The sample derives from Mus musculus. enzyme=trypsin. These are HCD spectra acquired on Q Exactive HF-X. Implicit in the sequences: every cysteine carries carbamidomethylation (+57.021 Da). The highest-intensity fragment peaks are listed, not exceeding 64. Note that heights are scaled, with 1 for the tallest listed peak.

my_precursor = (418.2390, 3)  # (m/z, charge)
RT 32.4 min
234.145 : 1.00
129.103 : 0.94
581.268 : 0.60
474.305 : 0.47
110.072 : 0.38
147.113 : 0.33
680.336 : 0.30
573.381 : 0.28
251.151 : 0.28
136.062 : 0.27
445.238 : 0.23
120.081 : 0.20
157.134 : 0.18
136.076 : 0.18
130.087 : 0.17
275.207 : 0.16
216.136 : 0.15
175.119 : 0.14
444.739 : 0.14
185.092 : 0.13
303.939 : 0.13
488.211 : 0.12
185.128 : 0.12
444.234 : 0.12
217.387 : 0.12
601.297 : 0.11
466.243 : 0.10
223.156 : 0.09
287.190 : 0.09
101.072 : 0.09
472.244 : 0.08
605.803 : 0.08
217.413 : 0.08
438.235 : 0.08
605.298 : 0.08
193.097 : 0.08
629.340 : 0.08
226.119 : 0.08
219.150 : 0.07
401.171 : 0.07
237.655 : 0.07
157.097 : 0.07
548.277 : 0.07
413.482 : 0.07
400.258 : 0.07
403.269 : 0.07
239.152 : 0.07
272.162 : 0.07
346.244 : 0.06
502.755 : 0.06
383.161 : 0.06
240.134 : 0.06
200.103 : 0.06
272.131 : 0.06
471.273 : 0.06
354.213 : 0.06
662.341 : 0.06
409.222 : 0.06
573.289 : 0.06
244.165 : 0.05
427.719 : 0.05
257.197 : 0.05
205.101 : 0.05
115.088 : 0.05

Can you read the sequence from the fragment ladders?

Precursor m/z = 418.2390, charge = 3+, neutral mass = 1251.695 Da.

Start at 19.018 (water plus a proton) and follow the y series from the C-terminus:
y1 147.113: +128.095 = K
y2 275.207: +128.094 = K
y3 403.269: +128.062 = Q
y4 474.305: +71.036 = A
y5 573.381: +99.076 = V
Intact peptide (MH+) less the final y ion: 679.32 = a stretch that the mass alone does not identify

b series, N-terminal residue first, counted from a proton (1.007):
b2 251.151: +250.144 = perhaps H + L/I (order unknown)
b4 409.222: +158.071 = perhaps A + S, or G + T (order unknown)
b5 466.243: +57.021 = G
b6 581.268: +115.025 = D
b7 680.336: +99.068 = V

Combined: (250.144 Da)(158.071 Da)GDVVAQKK. These steps give only the mass of each gap.

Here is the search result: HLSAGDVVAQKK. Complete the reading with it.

250.144: HL, 250.143 by calculation
158.071: SA, 158.069 by calculation
Total: 1251.694 Da calculated, 1251.695 Da from the precursor.

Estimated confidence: 99%
Marked peaks:
101.072,immonium Q
110.072,immonium H
129.103,y1-H2O+
130.087,y1-NH3+
147.113,y1+
223.156,a2+
237.655,y4++
251.151,b2+
257.197,y2-H2O+
272.162,LSA internal
275.207,y2+
287.190,y5++
403.269,y3+
409.222,b4+
466.243,b5+
474.305,y4+
573.381,y5+
581.268,b6+
680.336,b7+